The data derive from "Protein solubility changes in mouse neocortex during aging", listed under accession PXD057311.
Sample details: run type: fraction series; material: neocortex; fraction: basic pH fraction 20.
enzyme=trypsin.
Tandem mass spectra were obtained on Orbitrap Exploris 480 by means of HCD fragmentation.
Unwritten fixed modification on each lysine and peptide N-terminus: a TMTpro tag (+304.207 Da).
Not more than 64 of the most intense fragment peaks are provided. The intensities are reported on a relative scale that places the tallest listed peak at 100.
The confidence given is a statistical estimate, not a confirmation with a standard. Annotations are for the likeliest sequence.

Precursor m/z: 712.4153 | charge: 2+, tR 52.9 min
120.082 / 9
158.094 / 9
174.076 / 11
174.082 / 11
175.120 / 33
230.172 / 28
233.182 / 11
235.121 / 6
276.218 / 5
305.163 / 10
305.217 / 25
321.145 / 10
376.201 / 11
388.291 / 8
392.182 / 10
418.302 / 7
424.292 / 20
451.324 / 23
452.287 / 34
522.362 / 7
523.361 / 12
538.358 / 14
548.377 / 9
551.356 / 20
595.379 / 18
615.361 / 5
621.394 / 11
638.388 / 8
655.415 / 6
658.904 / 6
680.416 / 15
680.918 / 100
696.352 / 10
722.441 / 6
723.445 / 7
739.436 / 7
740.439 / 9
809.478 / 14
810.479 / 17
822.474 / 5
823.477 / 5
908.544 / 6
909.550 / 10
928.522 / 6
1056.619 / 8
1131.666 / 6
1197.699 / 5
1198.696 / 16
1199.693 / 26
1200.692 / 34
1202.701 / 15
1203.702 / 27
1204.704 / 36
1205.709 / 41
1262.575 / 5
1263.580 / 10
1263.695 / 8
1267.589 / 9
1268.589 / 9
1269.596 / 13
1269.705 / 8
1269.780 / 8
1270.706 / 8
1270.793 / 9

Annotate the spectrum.
451.32 -> y1; 538.36 -> y2; 452.29 -> b1; 551.36 -> b2; 638.39 -> b3; 739.44 -> b4; 621.39 -> y3-64; 722.44 -> y4-64; 809.48 -> y5-64; 908.54 -> y6-64; 822.47 -> b5-64; 424.29 -> a1; 523.36 -> a2; 680.42 -> prec-64^2+; 120.08 -> imm(F); 305.22 -> intact tag

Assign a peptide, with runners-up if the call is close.
FVSTM[Oxidation]SK [near certain]

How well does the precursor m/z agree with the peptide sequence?
The error is +8.6 ppm relative to the theoretical m/z of 712.4092.

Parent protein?
PRKCA-binding protein (Pick1, Q62083), residues 337 to 343.